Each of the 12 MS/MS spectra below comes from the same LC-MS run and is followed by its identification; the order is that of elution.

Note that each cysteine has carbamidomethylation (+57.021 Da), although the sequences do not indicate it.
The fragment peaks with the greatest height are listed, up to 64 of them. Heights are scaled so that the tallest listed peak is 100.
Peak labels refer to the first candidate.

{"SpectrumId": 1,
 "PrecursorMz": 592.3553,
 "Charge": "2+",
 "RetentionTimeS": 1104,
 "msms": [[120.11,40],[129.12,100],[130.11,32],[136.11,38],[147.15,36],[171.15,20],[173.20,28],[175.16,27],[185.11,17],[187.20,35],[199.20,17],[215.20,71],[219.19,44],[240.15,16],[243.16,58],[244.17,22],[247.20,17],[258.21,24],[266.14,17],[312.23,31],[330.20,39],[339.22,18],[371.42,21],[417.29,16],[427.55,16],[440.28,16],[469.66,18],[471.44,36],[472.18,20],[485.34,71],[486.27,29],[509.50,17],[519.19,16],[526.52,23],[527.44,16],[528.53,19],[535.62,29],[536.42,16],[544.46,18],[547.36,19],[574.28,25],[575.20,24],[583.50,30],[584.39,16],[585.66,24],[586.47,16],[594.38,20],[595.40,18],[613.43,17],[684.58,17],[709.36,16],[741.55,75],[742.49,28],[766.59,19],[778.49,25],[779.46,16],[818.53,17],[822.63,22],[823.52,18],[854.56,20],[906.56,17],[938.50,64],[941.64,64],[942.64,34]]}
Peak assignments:
y1-H2O 129.12
y1 147.15
a2 215.20
b2 243.16
y2-NH3 258.21
b3-H2O 312.23
b3 330.20
y7²⁺ 371.42
y9²⁺ 471.44
y4 485.34
y4 M+1 486.27
p-H2O²⁺ 583.50
y5 613.43
y6 684.58
y7 741.55
y7 M+1 742.49
b8-H2O 778.49
y8 854.56
y9 941.64
y9 M+1 942.64
Top candidate: IESLGAKPLQK (99%)
Calculated mass: 1182.6972 Da; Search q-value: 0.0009; Residues the ladder does not order: I1-E2, P8-Q10

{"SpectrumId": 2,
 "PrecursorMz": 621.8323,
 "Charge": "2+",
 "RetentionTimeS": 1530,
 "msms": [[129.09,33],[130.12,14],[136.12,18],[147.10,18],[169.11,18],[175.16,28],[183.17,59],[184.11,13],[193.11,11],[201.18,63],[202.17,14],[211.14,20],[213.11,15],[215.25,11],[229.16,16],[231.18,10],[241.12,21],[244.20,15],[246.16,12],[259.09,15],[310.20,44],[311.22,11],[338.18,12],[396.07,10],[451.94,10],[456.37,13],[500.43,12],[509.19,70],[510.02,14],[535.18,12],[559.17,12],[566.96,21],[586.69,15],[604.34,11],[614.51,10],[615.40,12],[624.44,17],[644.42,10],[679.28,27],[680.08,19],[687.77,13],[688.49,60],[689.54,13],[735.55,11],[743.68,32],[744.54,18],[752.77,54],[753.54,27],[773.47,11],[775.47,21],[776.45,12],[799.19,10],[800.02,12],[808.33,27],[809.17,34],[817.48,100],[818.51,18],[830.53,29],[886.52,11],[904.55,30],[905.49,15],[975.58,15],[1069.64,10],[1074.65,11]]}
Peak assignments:
y1-H2O 129.09
y1 147.10
b2 169.11
y2-NH3 229.16
y2 246.16
y4 456.37
y6 644.42
y7 773.47
y9 975.58
y10 1074.65
Top candidate: APVDSESTPLVK (90%)
Calculated mass: 1241.6503 Da; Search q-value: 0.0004; Residues the ladder does not order: A1-P2, D4-S5, S7-T8, P9-L10

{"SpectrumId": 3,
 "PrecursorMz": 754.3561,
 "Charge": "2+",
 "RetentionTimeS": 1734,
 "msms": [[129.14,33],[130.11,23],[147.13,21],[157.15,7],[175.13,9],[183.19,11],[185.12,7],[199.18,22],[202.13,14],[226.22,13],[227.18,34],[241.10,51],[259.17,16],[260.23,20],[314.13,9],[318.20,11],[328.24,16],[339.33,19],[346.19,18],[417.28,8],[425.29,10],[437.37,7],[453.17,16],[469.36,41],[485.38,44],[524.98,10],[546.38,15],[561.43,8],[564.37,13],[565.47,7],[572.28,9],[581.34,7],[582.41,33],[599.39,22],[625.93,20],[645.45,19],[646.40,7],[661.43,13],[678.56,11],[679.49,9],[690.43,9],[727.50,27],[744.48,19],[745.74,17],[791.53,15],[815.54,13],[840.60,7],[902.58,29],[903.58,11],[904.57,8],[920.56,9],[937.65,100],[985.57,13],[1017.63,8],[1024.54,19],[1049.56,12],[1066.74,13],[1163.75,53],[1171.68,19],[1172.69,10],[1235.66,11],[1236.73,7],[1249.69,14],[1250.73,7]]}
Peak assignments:
y1-H2O 157.15
y1 175.13
b2-NH3 185.12
b2 202.13
y3 417.28
y4 546.38
y5 645.45
y5 M+1 646.40
y6-NH3 727.50
y6 744.48
p-H2O²⁺ 745.74
y7 815.54
y8 902.58
y8 M+1 903.58
y9 1049.56
y11 1235.66
y11 M+1 1236.73
Top candidate: NSAGEM(ox)SAVVEIER (90%)
Calculated mass: 1506.6984 Da; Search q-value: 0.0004; Residues the ladder does not order: N1-S2, G4-E5, I12-E13

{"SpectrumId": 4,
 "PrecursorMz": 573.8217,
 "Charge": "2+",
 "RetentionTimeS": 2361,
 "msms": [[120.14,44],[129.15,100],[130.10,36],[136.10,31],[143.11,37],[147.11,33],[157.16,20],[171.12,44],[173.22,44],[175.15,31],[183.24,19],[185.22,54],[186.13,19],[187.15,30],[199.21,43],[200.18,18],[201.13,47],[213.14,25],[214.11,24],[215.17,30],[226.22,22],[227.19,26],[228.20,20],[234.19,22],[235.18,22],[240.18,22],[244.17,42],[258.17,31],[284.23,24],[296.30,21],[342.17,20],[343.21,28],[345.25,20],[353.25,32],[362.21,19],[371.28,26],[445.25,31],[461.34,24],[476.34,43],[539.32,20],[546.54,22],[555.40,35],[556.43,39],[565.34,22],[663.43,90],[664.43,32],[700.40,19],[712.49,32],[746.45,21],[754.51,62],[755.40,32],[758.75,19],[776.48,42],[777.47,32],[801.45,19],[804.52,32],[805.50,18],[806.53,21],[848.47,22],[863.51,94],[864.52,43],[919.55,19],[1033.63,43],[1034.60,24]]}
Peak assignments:
y1-H2O 129.15
a2 143.11
y1 147.11
b2 171.12
y2 234.19
b3 284.23
a4 343.21
y3-NH3 345.25
b4-H2O 353.25
y3 362.21
b4 371.28
y4 461.34
y6 663.43
y6 M+1 664.43
y7 776.48
y8 863.51
y8 M+1 864.52
y10 1033.63
y10 M+1 1034.60
Top candidate: LGLSISDVQSK (99%)
Calculated mass: 1145.6292 Da; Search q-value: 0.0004; Residues the ladder does not order: S6-D7

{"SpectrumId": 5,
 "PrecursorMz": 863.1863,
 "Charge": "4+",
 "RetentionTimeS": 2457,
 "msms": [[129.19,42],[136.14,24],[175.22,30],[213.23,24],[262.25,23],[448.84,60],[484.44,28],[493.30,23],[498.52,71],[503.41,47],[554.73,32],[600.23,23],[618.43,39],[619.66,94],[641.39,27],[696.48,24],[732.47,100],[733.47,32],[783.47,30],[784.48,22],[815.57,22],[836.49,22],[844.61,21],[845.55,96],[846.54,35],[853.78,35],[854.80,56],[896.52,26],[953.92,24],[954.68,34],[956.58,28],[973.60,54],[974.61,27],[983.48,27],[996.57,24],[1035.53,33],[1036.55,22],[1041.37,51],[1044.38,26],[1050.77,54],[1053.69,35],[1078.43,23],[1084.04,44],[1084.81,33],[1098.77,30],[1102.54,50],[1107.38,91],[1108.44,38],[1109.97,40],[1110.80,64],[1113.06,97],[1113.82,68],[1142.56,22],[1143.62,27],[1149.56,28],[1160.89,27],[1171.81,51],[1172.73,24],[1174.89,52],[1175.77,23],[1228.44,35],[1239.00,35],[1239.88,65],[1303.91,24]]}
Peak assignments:
y1 175.22
y2 262.25
b8²⁺ 448.84
b9²⁺ 498.52
y4 503.41
y5 618.43
b11²⁺ 619.66
y6 732.47
y6 M+1 733.47
b21³⁺ 783.47
y7 845.55
y7 M+1 846.54
b8 896.52
b17²⁺ 953.92
y8-NH3 956.58
y8 973.60
y8 M+1 974.61
b26³⁺ 983.48
b19-H2O²⁺ 1044.38
y18²⁺ 1050.77
y28³⁺ 1084.04
y9 1102.54
y19²⁺ 1107.38
b20²⁺ 1109.97
y29³⁺ 1113.06
y20²⁺ 1171.81
b21²⁺ 1174.89
y21²⁺ 1228.44
Top candidate: ISETGRHDVLEITTRPTPTNEEQLNDQISR (99%)
Calculated mass: 3448.7183 Da; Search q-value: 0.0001; Residues the ladder does not order: E3-D8, T13-T17, P18-N20, Q27-I28

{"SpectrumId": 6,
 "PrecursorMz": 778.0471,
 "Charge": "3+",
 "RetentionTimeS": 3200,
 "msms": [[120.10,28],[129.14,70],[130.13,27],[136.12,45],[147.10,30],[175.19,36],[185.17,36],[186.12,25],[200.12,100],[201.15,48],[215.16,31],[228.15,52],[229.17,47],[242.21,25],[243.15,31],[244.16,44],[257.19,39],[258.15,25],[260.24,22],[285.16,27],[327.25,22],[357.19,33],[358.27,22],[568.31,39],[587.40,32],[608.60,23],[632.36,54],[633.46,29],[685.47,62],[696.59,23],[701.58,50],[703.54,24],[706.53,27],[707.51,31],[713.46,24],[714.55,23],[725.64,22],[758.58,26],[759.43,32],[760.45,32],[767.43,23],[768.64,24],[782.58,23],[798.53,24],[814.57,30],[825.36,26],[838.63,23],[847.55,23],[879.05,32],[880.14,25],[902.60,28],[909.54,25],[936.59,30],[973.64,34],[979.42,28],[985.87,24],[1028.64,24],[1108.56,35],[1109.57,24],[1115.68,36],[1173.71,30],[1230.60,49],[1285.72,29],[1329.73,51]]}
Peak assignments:
immonium F 120.10
immonium Y 136.12
y1 175.19
b2 200.12
y4 587.40
y5 701.58
b7-NH3 767.43
y6-NH3 847.55
b9-NH3 909.54
y7 979.42
y8 1108.56
y8 M+1 1109.57
Top candidate: KAEDILNAAGQLEDYNHFQR (90%)
Calculated mass: 2331.1244 Da; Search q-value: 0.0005; Residues the ladder does not order: K1-A2, E3-L12, D14-Y15, H17-Q19

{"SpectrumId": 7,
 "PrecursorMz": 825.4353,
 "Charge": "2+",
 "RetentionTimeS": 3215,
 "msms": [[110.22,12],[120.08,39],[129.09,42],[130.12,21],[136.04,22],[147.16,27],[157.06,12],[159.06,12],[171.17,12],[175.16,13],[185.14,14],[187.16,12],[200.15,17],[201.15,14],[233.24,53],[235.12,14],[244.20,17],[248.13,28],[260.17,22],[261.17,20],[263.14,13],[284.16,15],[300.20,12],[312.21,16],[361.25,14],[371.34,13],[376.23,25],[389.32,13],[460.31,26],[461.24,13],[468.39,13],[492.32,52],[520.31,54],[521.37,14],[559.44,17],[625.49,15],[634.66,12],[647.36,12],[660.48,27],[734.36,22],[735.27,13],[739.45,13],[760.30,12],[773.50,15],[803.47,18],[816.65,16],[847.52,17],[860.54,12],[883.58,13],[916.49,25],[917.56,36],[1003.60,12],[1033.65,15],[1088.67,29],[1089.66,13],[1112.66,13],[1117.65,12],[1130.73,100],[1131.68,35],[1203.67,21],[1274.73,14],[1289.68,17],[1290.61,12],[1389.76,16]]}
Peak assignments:
immonium H 110.22
y1-H2O 129.09
y1 147.16
immonium W 159.06
a2 171.17
y2 248.13
a3 284.16
b3 312.21
y3 361.25
a5 492.32
b5 520.31
b5 M+1 521.37
b11²⁺ 559.44
y12²⁺ 634.66
y7 647.36
y8 734.36
y8 M+1 735.27
b7 803.47
p-H2O²⁺ 816.65
y9 847.52
b8 916.49
b9 1003.60
y10 1033.65
y11-H2O 1112.66
b11 1117.65
y11 1130.73
y11 M+1 1131.68
b13 1289.68
b13 M+1 1290.61
Top candidate: (pyro)-QSLAHPWISGGTALTK (99%)
Calculated mass: 1648.8573 Da; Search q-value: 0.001; Residues the ladder does not order: Q1-L3, T12-A13

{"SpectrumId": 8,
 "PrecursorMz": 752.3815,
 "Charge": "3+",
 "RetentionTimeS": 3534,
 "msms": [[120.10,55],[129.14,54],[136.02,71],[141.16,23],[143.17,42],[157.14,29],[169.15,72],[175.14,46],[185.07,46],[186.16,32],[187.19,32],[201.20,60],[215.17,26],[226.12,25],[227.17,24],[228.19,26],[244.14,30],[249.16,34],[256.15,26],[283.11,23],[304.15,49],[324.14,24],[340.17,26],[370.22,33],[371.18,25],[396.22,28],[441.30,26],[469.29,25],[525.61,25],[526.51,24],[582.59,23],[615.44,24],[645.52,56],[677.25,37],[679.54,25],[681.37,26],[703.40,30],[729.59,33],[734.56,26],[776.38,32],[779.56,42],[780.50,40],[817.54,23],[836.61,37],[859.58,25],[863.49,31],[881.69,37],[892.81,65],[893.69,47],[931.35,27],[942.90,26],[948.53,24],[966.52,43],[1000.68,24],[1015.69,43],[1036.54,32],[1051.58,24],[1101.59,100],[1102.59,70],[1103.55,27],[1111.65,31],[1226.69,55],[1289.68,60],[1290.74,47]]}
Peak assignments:
y1-H2O 157.14
y1 175.14
y2 304.15
b3 324.14
b7²⁺ 340.17
y11²⁺ 645.52
y19³⁺ 677.25
b7 679.54
y6 703.40
y15²⁺ 817.54
y7 863.49
y16²⁺ 881.69
y17²⁺ 931.35
b10-H2O 948.53
b10 or y18²⁺ 966.52
y11 1289.68
y11 M+1 1290.74
Top candidate: (ac)-ALPAVQGSSLPESICGVKDER (99%)
Calculated mass: 2254.1263 Da; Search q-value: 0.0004; Residues the ladder does not order: A1-L2, S8-L10, P11-I14, G16-D19

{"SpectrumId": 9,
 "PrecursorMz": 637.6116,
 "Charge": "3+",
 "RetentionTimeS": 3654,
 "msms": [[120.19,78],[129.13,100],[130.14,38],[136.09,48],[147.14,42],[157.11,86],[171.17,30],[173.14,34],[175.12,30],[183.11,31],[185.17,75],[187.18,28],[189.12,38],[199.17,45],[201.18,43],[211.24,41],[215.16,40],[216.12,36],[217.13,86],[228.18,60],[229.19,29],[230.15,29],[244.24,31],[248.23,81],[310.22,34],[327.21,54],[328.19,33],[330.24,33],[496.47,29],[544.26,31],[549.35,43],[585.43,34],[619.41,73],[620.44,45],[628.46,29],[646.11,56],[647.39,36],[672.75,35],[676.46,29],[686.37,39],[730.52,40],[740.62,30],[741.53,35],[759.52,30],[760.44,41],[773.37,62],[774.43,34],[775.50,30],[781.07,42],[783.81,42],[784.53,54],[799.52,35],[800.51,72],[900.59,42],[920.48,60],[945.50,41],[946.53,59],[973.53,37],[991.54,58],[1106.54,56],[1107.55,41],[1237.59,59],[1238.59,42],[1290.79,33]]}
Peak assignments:
immonium F 120.19
b2 129.13
y1 147.14
y2 248.23
b4-H2O 327.21
y8²⁺ or b10²⁺ 496.47
y4 549.35
y10²⁺ 619.41
y5 686.37
y12²⁺ 740.62
y6 773.37
y6 M+1 774.43
y13²⁺ 783.81
y7 or b9 920.48
y8 991.54
y9 1106.54
y9 M+1 1107.55
y10 1237.59
y10 M+1 1238.59
Top candidate: AGSESEIMDAFSHWDTK (99%)
Calculated mass: 1909.8152 Da; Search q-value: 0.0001; Residues the ladder does not order: A1-G2, S3-E4, E6-I7, A10-F11, W14-D15

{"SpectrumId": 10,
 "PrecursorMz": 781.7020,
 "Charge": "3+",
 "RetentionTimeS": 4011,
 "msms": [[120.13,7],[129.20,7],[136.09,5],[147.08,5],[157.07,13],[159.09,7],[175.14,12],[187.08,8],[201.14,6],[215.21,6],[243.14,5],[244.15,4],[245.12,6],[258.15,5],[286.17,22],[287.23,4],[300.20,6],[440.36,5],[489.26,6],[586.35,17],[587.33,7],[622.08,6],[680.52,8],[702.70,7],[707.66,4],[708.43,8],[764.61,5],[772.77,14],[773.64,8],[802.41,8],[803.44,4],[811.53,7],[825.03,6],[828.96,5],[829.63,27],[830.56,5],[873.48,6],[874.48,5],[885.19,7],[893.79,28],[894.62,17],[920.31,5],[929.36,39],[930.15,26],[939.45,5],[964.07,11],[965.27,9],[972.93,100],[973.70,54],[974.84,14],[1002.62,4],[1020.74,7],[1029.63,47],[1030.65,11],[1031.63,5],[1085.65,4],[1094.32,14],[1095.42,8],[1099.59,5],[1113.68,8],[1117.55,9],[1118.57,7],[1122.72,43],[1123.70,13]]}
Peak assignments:
y1-H2O 129.20
y1 147.08
immonium W 159.09
y4²⁺ 245.12
y3-NH3 286.17
y4 489.26
y5 586.35
y5 M+1 587.33
b6 680.52
y7 802.41
y7 M+1 803.44
b7 811.53
y8 873.48
b8 939.45
y9 1002.62
b10 1113.68
y10 1117.55
y10 M+1 1118.57
Top candidate: DNISHLMQSSLDEATDPWGVK (90%)
Calculated mass: 2342.0849 Da; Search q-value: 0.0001; Residues the ladder does not order: D1-L6, T15-D16, W18-V20

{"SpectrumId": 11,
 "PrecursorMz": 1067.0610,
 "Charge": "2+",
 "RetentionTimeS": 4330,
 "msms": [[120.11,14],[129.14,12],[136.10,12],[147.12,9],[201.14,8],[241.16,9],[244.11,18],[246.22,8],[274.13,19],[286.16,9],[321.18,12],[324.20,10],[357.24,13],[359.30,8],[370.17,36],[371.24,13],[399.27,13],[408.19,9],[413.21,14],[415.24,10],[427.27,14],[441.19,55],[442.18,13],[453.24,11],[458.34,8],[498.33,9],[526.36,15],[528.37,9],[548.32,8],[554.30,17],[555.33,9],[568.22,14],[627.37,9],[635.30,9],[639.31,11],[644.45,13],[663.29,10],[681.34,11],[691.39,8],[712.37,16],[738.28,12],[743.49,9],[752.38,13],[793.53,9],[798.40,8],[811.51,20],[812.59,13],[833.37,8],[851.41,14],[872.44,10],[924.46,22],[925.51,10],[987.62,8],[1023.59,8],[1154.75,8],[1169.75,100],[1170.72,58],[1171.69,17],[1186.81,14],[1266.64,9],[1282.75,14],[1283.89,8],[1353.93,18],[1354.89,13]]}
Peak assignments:
y1-H2O 129.14
immonium Y 136.10
y1 147.12
y2 246.22
b2 274.13
y3 359.30
y4 458.34
b4-H2O 548.32
y6-NH3 627.37
y6 644.45
b5-H2O 663.29
b5 681.34
y7 743.49
a6 752.38
b7-H2O 833.37
b7 851.41
y8 872.44
y11 1169.75
y11 M+1 1170.72
y12 1282.75
y12 M+1 1283.89
y13 1353.93
y13 M+1 1354.89
Top candidate: LCYEDVAIPSLEVGEVLVK (99%)
Calculated mass: 2132.1075 Da; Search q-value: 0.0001; Residues the ladder does not order: L1-C2, Y3-D5, P9-L11, G14-E15

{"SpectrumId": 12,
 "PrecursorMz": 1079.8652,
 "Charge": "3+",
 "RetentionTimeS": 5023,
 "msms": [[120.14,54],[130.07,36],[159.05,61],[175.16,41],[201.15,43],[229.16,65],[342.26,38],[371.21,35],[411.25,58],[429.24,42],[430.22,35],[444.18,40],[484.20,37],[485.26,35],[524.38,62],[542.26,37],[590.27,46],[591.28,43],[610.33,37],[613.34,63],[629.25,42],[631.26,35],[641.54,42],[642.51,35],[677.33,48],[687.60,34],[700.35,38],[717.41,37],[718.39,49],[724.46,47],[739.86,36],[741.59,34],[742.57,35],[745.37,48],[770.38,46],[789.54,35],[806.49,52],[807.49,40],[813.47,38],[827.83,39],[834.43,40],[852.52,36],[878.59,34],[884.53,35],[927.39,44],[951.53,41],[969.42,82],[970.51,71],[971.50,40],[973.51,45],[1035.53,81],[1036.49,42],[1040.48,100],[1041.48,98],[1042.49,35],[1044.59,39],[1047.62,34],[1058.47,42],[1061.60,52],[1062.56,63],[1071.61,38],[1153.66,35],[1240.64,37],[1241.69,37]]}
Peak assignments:
immonium W 159.05
a2 201.15
b2 229.16
b3 342.26
b4-H2O 411.25
b4 429.24
b5 542.26
y5 590.27
y6 677.33
b7-H2O 724.46
y7 806.49
y15²⁺ or b16²⁺ 878.59
y8 969.42
y9 1040.48
y10 1153.66
y11 1240.64
Top candidate: DLLSLVTETGQEVPSWLESIAYESNQNSK (99%)
Calculated mass: 3236.5725 Da; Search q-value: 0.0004; Residues the ladder does not order: D1-L2, V6-E18, N25-K29

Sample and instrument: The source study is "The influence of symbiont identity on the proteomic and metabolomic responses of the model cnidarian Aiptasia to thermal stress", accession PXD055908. The biological source of the sample is Exaiptasia diaphana. Host fraction separated from symbionts by centrifugation, freeze-dried; proteins from metabolite-extraction pellet by filter-aided prep (SDC, reduction, alkylation, trypsin), C18 desalting; nanoLC C18 gradient, Orbitrap Fusion Lumos DDA top-20 HCD, ion-trap MS2. For digestion, trypsin was used. The measurements used Orbitrap Fusion Lumos as the mass spectrometer and HCD for fragmentation. Fragments were measured at unit resolution, so match them within 0.5 m/z.